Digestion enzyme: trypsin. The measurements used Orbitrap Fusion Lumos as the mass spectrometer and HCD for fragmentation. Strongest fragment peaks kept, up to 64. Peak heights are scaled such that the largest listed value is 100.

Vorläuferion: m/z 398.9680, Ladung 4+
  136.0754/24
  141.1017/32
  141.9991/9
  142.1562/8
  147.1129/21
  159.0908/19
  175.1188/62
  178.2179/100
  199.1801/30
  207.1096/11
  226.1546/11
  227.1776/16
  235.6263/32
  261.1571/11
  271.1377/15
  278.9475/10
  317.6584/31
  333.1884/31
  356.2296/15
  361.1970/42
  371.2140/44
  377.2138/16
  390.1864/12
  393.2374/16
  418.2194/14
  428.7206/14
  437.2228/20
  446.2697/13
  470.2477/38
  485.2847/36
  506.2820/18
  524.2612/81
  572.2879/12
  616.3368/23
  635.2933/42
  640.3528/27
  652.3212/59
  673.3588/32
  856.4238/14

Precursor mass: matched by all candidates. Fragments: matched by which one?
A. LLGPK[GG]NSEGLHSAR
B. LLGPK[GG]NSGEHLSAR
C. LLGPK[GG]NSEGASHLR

Choice A, LLGPK[GG]NSEGLHSAR. Count the b and y ions that match: 9 for A, 7 for B and 6 for C.

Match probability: 0.99
Marked peaks: {"y1": 175.1188, "a2": 199.1801, "b2": 227.1776, "y4(2+)": 235.6263, "y3": 333.1884, "y8(2+)": 428.7206, "y11(3+)": 437.2228, "y4": 470.2477, "y6": 640.3528, "y8": 856.4238}